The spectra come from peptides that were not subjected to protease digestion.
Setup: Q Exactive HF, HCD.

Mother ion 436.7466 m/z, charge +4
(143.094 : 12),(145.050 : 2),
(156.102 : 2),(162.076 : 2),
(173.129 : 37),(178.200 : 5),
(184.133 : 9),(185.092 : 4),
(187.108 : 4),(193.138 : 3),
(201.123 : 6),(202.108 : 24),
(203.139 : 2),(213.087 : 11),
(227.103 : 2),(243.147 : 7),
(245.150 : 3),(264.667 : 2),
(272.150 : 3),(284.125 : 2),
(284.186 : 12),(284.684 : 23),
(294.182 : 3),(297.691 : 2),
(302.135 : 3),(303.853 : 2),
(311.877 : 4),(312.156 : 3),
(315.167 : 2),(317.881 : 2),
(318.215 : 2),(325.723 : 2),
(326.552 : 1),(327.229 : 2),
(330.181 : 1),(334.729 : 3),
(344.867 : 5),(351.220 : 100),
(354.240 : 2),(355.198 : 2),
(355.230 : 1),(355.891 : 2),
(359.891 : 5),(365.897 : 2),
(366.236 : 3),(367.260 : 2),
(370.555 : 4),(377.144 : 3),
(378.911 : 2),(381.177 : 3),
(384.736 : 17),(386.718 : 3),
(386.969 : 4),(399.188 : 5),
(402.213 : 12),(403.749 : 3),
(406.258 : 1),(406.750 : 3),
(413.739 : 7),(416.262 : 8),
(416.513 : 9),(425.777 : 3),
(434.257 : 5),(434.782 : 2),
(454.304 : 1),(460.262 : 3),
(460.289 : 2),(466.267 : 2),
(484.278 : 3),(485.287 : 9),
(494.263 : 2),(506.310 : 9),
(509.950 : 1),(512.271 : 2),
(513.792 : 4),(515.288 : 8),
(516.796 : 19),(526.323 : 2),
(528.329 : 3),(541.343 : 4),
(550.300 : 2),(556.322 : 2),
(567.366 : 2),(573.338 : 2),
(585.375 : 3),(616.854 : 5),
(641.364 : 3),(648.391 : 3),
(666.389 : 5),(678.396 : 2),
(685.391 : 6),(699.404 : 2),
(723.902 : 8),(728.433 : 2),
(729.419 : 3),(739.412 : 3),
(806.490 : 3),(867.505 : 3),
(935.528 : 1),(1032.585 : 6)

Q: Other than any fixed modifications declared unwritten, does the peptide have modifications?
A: No, none to report.

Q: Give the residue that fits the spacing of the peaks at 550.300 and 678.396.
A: The difference is 128.096, which corresponds to lysine (K), residue mass 128.095.

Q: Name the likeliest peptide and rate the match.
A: SLPDVSLPEKKAGQKF
Probability correct: 0.99

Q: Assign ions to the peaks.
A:
  173.129 a(2)+
  201.123 b(2)+
  284.125 int(DVS-H2O)
  294.182 y(2)+
  302.135 int(DVS)
  312.156 int(PDV)
  344.867 y(9)+++
  355.198 int(PEK)
  386.718 y(14)++++
  386.969 y(14)++++ iso1
  399.188 int(PDVS)
  403.749 y(7)++
  484.278 a(5)+
  494.263 b(5)-H2O+
  512.271 b(5)+
  515.288 y(14)+++
  516.796 y(9)++
  550.300 y(5)+
  573.338 y(10)++
  616.854 y(11)++
  666.389 y(12)++
  678.396 y(6)+
  723.902 y(13)++
  806.490 y(7)+
  935.528 y(8)+
  1032.585 y(9)+